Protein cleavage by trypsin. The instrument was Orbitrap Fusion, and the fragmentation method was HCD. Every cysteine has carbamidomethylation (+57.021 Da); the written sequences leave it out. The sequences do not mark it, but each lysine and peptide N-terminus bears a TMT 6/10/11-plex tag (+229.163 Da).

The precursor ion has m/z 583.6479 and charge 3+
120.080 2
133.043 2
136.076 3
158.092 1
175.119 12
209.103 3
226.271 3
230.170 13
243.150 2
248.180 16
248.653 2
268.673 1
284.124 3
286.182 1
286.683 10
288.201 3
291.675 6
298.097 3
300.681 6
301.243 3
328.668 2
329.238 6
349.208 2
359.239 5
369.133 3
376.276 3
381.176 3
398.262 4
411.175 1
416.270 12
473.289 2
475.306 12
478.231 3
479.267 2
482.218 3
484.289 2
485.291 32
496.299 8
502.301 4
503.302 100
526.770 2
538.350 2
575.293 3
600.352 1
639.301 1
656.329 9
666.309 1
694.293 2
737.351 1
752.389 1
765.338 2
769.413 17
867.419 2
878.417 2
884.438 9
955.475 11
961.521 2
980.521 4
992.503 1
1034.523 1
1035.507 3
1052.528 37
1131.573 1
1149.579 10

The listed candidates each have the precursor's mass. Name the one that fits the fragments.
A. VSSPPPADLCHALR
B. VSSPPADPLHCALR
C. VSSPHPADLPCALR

A. For the b and y ions, the match counts are 19 for A, 15 for B and 9 for C.

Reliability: 0.99
Identified fragments: immonium C(cam) = 133.043 | y1-NH3 = 158.092 | y1 = 175.119 | internal HA = 209.103 | cleaved tag = 230.170 | y4^2 = 248.653 | internal PAD = 284.124 | y2 = 288.201 | internal CH = 298.097 | a1 = 301.243 | y5^2 = 328.668 | b1 = 329.238 | y3 = 359.239 | internal CHA = 369.133 | internal PPAD = 381.176 | b2-H2O = 398.262 | b2 = 416.270 | a3 = 475.306 | internal PPPAD = 478.231 | y4-NH3 = 479.267 | internal LCHA = 482.218 | b3-H2O = 485.291 | y4 = 496.299 | b3 = 503.302 | y9^2 = 526.770 | y10^2 = 575.293 | b4 = 600.352 | y5-NH3 = 639.301 | y5 = 656.329 | internal PADLCH = 694.293 | y6-NH3 = 752.389 | y6 = 769.413 | y7-NH3 = 867.419 | y7 = 884.438 | y8 = 955.475 | b8 = 980.521 | y9-H2O = 1034.523 | y9-NH3 = 1035.507 | y9 = 1052.528 | y10-H2O = 1131.573 | y10 = 1149.579